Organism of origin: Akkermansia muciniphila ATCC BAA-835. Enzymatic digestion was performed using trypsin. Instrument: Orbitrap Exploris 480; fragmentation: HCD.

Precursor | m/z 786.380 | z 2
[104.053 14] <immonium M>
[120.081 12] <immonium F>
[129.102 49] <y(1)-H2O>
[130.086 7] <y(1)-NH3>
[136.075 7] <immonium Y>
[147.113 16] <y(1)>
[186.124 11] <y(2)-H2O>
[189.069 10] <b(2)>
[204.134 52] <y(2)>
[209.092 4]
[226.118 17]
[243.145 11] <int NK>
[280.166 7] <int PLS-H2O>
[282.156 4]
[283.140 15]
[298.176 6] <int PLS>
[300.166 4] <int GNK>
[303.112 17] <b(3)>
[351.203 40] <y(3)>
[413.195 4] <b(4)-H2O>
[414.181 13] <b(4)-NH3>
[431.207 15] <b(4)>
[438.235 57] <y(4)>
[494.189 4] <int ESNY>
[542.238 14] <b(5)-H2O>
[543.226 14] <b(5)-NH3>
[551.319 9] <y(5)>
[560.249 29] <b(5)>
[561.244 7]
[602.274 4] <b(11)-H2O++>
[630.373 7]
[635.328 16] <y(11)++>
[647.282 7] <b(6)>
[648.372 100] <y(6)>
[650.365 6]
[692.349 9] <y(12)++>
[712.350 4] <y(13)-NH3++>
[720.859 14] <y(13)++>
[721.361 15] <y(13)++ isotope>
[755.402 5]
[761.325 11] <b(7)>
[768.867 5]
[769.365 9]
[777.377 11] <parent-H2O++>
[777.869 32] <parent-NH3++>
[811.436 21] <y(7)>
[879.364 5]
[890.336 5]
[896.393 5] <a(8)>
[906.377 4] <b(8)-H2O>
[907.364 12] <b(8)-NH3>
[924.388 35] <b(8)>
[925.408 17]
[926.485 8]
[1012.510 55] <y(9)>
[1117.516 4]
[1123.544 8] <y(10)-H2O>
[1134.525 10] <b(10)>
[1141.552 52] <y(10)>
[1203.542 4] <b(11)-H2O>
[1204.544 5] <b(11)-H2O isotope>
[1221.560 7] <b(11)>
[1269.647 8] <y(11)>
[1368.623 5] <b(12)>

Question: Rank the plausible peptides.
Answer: MGNKESNYPLSFGK, probability 99%

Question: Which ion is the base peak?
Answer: The peak at m/z 648.372 is assigned to y(6), which represents the last 6 residues (PLSFGK), charge 1+.